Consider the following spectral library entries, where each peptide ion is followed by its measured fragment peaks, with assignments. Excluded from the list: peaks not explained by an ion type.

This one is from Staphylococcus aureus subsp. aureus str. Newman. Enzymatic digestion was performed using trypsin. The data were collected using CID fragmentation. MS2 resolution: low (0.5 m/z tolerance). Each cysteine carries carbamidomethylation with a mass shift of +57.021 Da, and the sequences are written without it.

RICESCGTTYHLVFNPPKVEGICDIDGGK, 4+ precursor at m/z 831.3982
489.2 15 "y5"
604.4 7 "y6"
683.6 48 "b11(2+)"
740.1 34 "b12(2+)"
742.9 24 "y14(2+)"
764.5 20 "y7"
789.6 37 "b13(2+)"
800.1 19 "y15(2+)"
863.3 33 "b14(2+) or b7"
873.8 14 "y16(2+)"
920.2 100 "b15(2+)"
922.9 34 "y17(2+)"
934.5 25 "y9"
935.5 11 "y9 iso1"
946.3 8 "b8-H2O"
979.8 31 "y18(2+)"
1048.3 27 "y19(2+)"
1063.7 25 "y10"
1064.8 10 "y10 iso1"
1065.5 11 "b9"
1130.0 11 "y20(2+)"
1162.7 15 "y11"
1228.5 15 "b10"
1229.6 7 "b10 iso1"
Match confidence: firm